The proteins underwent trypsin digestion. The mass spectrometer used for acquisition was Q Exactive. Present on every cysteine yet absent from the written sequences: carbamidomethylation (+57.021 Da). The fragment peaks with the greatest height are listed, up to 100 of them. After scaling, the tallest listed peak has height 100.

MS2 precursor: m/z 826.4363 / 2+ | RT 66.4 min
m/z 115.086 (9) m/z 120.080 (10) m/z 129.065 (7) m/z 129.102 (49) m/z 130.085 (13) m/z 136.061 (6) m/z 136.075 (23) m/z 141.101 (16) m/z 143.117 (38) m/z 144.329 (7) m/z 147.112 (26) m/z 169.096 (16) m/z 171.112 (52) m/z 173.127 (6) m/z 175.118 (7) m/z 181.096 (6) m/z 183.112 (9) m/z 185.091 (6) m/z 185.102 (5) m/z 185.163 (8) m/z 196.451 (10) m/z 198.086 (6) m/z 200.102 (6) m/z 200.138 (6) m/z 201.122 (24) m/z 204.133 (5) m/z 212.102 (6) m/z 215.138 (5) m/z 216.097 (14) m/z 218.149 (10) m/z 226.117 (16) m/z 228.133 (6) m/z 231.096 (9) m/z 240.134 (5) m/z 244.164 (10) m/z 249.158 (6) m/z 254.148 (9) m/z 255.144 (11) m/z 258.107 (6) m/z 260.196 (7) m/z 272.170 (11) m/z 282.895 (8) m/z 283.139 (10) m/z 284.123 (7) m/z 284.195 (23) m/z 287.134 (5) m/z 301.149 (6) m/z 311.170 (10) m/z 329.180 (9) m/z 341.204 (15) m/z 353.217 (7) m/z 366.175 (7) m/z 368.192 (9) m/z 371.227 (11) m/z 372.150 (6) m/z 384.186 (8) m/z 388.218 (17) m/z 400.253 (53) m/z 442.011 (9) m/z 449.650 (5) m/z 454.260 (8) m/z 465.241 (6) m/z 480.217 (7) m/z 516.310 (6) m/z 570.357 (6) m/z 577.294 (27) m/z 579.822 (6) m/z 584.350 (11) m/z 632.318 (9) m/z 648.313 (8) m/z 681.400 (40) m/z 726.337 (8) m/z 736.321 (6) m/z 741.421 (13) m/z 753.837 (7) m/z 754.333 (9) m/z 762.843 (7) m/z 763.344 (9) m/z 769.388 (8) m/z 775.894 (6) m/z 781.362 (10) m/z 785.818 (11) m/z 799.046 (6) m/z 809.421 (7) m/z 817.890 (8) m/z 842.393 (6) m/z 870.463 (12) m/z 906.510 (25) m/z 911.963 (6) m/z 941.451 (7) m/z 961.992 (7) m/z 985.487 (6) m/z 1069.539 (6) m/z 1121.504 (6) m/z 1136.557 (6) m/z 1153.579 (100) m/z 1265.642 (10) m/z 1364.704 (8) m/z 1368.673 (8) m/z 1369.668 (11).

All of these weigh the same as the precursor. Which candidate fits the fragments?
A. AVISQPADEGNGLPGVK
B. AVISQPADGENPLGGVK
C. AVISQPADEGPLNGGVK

A
For the b and y ions, the match counts are 12 for A, 10 for B and 10 for C.

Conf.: 0.99
Fragment assignments: 129.102 y1-H2O | 130.085 y1-NH3 | 143.117 a2 | 147.112 y1 | 171.112 b2 | 254.148 internal PGV | 284.123 internal PAD | 284.195 b3 | 311.170 internal ISQ-H2O | 329.180 internal ISQ | 353.217 b4-H2O | 371.227 b4 | 384.186 internal SQPA | 400.253 y4 | 570.357 y6 | 577.294 y12 2+ | 632.318 y13-H2O 2+ | 741.421 y8 | 870.463 y9 | 985.487 y10 | 1136.557 y12-NH3 | 1153.579 y12 | 1368.673 y14 | 1369.668 y14 iso1